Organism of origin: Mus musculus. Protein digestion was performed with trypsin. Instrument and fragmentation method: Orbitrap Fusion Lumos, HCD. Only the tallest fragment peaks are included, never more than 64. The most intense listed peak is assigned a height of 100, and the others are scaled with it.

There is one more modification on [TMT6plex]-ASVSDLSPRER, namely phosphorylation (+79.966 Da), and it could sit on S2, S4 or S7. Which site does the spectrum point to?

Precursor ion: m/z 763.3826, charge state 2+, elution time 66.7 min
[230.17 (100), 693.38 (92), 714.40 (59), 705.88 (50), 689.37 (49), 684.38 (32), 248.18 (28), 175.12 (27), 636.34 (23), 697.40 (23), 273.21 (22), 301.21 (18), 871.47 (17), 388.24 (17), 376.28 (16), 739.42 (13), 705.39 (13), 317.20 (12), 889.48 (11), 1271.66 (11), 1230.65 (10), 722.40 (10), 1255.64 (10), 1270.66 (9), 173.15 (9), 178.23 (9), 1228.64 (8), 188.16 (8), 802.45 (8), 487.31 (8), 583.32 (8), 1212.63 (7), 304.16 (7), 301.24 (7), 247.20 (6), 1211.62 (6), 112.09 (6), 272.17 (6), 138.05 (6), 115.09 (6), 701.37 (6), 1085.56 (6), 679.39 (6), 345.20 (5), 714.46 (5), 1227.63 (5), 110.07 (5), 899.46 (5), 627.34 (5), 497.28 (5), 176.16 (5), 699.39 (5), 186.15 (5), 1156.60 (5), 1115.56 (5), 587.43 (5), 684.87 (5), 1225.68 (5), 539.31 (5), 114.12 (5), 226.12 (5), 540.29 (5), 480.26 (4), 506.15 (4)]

[TMT6plex]-ASVSDLS[Phospho]PRER, with S7 as the site. S7, not S4, is consistent with b5 at 689.37 and b6 at 802.45. Supporting ion data: b2 at 388.24, b5 at 689.37 and b6 at 802.45. Fit: S7, not S2.

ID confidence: near certain, 99%
Fragment ions: imm. R-NH3 = 112.09, y1 = 175.12, intact tag = 230.17, a1 = 273.21, b1 = 301.21, y2 = 304.16, b2 = 388.24, b3 = 487.31, y4-H2O = 539.31, y4-NH3 = 540.29, b10-H3PO4²⁺ = 627.34, b5 = 689.37, prec-H3PO4²⁺ = 714.40, y6-H3PO4 = 739.42, b6 = 802.45, b7-H3PO4 = 871.47